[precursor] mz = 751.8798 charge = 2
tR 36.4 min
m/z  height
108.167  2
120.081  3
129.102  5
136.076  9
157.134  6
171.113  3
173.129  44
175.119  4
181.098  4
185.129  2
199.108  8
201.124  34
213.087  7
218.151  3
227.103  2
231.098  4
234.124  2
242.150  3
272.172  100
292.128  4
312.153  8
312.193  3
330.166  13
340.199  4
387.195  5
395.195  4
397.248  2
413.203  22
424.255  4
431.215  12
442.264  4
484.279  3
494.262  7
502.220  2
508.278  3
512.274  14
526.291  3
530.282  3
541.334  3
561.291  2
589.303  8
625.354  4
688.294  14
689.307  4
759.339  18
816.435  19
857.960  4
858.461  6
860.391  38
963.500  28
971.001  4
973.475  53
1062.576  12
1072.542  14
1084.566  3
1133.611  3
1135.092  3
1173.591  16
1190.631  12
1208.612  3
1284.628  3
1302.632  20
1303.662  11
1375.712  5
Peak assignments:
- 173.129: a2
- 175.119: y1
- 201.124: b2
- 213.087: DP internal
- 231.098: ET internal
- 272.172: y2
- 312.153: b3-H2O
- 330.166: b3
- 387.195: y3
- 413.203: b4-H2O
- 431.215: b4
- 512.274: b5-H2O
- 530.282: b5
- 625.354: b6-H2O
- 759.339: y6
- 860.391: y7
- 973.475: y8
- 1072.542: y9
- 1173.591: y10
- 1284.628: y11-H2O
- 1302.632: y11
Best candidate: TVETVLTAWDDPR, very high
PTMs: none
Theoretical neutral mass: 1501.7413 Da
Intensity explained: 64%
Bonds covered: 9 of 12
Neutral mass: 1501.745 Da

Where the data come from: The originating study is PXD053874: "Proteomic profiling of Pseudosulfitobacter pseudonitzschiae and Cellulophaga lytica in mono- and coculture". The study's record names Cellulophaga lytica and Pseudosulfitobacter pseudonitzschiae. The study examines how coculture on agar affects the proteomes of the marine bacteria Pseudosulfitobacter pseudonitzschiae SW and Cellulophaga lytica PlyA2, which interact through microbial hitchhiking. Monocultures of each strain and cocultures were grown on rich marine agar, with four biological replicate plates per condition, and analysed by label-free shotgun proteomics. Conditions of this sample: material: cells from agar colonies; medium: RMAR agar (1.2% agar). Enzymatic digestion was performed using trypsin. Instrument = Orbitrap Exploris 480; fragmentation = HCD.